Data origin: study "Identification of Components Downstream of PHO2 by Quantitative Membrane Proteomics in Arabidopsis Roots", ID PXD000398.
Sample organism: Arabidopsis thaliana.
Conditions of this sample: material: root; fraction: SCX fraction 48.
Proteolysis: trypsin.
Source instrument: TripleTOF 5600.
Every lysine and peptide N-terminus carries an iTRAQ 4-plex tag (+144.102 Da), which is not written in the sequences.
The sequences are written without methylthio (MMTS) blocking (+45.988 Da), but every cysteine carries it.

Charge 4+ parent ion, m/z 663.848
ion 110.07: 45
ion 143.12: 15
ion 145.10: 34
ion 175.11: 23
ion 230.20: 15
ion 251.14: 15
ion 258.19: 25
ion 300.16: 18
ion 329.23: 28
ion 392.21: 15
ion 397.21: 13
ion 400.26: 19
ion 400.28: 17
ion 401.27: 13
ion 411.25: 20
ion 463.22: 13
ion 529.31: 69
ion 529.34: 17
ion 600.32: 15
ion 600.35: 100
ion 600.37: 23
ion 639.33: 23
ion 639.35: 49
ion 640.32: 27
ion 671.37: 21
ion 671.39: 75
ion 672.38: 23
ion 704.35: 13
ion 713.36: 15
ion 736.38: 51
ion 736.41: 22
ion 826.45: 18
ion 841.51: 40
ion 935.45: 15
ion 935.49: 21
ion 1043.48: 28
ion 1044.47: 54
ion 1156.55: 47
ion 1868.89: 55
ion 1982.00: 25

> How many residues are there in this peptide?
Number of residues: 23.

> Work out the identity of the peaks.
b5	600.35
b6	671.39
b4	529.31
y16	1868.89
y6	736.38
y10	1156.55
b8	841.51
b2	329.23
b1	258.19
y17	1982.00
y5	639.33
y3	411.25
a1	230.20
int(GLEY)	463.22

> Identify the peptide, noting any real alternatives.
{"IAAEAALGLEYLHIGCTPPMVHR": "confident"}

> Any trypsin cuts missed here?
None present.

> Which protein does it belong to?
Probable LRR receptor-like serine/threonine-protein kinase At5g59680 (At5g59680, Q9FN93), residues 682 to 704 (not unique: other genes encoding it, 2).

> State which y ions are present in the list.
y3, y5, y6, y10, y16 and y17.